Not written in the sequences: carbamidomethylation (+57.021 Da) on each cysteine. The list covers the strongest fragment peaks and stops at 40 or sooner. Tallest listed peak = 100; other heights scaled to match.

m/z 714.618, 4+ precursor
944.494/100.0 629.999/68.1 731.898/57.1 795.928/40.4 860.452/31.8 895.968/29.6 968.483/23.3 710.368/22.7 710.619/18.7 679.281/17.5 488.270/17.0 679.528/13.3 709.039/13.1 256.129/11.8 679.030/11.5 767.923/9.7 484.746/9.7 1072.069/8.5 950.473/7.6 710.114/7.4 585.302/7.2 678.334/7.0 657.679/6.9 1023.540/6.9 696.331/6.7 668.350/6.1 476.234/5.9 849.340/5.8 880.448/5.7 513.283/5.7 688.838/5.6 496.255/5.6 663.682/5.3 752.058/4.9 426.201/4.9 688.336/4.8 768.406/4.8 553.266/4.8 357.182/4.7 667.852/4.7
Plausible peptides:
  AEKQQQPGTPAEGAPQQEQAQRPPRK	0.90
Elemental formula: C119H195N41O41; Theoretical neutral mass: 2854.4434 Da; Share of listed intensity explained: 82%; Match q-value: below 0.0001; Source protein: OB-fold nucleic acid binding domain protein (MXAN_2808, Q1D8J8); Taxon: Myxococcus xanthus; Stretches of unproven order: A1-Q5, G13-A14, P15-K26
Matched peaks: y17++ = 944.494 | y17+++ = 629.999 | y12++ = 731.898 | y14++ = 795.928 | y15++ = 860.452 | y16++ = 895.968 | b9 = 968.483 | parent-NH3++++ = 710.368 | parent-NH3++++ isotope = 710.619 | y12+++ = 488.270 | int(PGT) = 256.129 | b9++ = 484.746 | y20++ = 1072.069 | b9-H2O = 950.473 | parent-H2O++++ = 710.114 | b5 = 585.302 | y19++ = 1023.540 | b6-NH3 = 696.331 | b9-NH3++ = 476.234 | int(KQQQ) = 513.283 | b14-H2O++ isotope = 688.838 | y18+++ = 663.682 | int(PAEGA) = 426.201 | b14-H2O++ = 688.336 | int(PGTPAE) = 553.266 | b6++ = 357.182

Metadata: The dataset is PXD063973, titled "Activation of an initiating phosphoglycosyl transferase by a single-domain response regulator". The analysed material came from Myxococcus xanthus DK 1622. Sample conditions: strain: DK1622 background; material: cells. Proteins were proteolysed with trypsin. The mass spectrometer used was Orbitrap Exploris 480, with HCD as the fragmentation method.